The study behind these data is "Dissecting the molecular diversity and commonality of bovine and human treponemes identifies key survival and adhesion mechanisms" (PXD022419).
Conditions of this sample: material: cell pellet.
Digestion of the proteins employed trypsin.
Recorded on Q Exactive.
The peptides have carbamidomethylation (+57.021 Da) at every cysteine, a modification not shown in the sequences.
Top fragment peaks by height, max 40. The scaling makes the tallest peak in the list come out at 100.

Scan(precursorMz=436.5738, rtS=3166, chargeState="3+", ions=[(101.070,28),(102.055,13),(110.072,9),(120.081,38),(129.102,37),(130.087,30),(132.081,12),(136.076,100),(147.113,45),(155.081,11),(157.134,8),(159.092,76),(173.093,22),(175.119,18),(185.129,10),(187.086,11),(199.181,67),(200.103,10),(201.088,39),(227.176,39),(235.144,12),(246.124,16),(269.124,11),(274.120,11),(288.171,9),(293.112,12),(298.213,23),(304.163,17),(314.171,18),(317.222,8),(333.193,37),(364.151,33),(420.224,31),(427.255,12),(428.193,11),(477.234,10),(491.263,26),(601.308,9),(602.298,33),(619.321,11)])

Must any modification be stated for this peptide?
No modifications to list.

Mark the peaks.
147.113 = y1, 333.193 = y2, 420.224 = y3, 491.263 = y4, 619.321 = y5, 227.176 = b2, 298.213 = b3, 427.255 = b4, 129.102 = y1-H2O, 130.087 = y1-NH3, 601.308 = y5-H2O, 602.298 = y5-NH3, 199.181 = a2, 157.134 = int. IA-CO, 173.093 = int. AE-CO, 185.129 = int. IA, 200.103 = int. QA, 201.088 = int. AE, 246.124 = int. SW-CO, 274.120 = int. SW, 293.112 = int. EY, 314.171 = int. IAE, 364.151 = int. AEY, 477.234 = int. IAEY, 101.070 = Imm-Q, 102.055 = Imm-E, 136.076 = Imm-Y, 159.092 = Imm-W

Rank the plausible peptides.
LIAEYVQASWK
Conf.: 0.99

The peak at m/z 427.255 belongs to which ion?
The m/z 427.255 peak is b4, meaning the first 4 residues (LIAE), charge 1+.

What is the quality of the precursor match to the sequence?
Compared with the calculated m/z (436.5713), the error amounts to +5.7 ppm.